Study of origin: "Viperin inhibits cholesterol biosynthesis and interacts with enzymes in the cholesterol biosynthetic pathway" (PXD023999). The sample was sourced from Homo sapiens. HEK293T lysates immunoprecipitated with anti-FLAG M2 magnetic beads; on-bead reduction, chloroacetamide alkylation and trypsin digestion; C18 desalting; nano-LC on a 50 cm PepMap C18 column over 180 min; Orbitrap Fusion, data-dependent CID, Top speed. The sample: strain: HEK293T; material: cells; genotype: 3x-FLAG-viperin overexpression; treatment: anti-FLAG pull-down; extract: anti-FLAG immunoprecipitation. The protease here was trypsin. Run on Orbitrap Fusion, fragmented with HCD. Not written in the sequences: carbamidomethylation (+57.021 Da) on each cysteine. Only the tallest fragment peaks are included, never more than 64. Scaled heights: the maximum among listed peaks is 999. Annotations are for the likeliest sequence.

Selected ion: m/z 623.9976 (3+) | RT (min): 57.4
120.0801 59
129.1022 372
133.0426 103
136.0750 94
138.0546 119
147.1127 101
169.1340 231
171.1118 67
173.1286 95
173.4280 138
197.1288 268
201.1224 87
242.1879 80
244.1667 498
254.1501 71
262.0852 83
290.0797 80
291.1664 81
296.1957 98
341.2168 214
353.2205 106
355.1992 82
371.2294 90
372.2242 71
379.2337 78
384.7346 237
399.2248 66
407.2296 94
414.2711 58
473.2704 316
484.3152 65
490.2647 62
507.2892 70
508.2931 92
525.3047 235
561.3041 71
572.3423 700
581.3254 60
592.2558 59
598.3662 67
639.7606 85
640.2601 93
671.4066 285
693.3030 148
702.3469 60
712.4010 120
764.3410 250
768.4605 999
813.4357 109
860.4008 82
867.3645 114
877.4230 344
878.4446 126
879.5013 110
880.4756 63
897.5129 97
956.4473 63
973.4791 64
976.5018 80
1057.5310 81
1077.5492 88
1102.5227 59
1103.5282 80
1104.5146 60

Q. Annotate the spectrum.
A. y1 (147.1127); y2 (244.1667); y3 (372.2242); y4 (473.2704); y5 (572.3423); y6 (671.4066); y7 (768.4605); y7^2 (384.7346); y8 (897.5129); y9 (1057.5310); b2 (242.1879); b3 (371.2294); b4 (484.3152); b5 (598.3662); b6 (712.4010); b7 (813.4357); b7^2 (407.2296); b8 (973.4791); b9 (1102.5227); y1-H2O (129.1022); y3-NH3 (355.1992); y8-H2O (879.5013); y8-NH3 (880.4756); b3-H2O (353.2205); b5-NH3 (581.3254); b5-NH3^2 (291.1664); b8-NH3 (956.4473); int. PV-CO (169.1340); int. VT-CO (173.1286); int. PV (197.1288); int. VT (201.1224); int. TC (262.0852); int. CE (290.0797); int. PVV (296.1957); int. PVVTQ (525.3047); imm. C(cam) (133.0426); b9 isotope (1103.5282)

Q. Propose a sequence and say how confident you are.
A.
1. IKELNNTCEPVVTQPK 99%

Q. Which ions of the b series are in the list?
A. b2, b3, b4, b5, b6, b7, b8 and b9.

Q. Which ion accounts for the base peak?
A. m/z 768.4605, ion y7, the last 7 residues (PVVTQPK), charge 1+.

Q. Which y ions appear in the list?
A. y1, y2, y3, y4, y5, y6, y7, y8 and y9.

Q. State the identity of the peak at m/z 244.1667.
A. m/z 244.1667 is assigned as y2, that is, the last 2 residues (PK), charge 1+.